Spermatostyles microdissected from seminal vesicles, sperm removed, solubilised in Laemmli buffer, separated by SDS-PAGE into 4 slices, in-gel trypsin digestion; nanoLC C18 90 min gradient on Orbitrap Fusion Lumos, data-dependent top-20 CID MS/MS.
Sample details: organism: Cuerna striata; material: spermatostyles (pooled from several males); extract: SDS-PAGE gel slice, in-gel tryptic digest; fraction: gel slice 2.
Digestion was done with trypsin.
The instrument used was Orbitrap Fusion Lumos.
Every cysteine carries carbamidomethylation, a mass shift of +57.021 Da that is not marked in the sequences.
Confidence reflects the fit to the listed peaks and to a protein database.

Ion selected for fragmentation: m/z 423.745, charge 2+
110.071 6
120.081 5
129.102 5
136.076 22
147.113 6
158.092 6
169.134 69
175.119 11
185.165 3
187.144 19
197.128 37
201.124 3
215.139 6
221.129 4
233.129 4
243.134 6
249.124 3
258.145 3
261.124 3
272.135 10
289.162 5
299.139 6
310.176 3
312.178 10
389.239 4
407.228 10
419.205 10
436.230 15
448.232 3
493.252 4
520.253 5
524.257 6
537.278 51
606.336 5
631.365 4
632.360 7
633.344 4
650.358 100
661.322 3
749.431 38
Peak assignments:
175.119,y1 +R
289.162,y3 +GG
436.230,y4 +F
537.278,y5 +T
650.358,y6 +I
749.431,y7 +V
197.128,b2 +PV
158.092,y1-NH3
272.135,y3-NH3
419.205,y4-NH3
520.253,y5-NH3
169.134,a2
187.144,internal IT-CO
215.139,internal IT
221.129,internal TF-CO
249.124,internal TF
120.081,F immonium
Best hit: PVITFGGR
Est. probability: 99%
PTMs: none; Monoisotopic mass: 845.4759 Da; Share of listed intensity explained: 75%; Bond coverage: 6 of 7; Neutral mass: 845.475 Da; Stretches of unproven order: none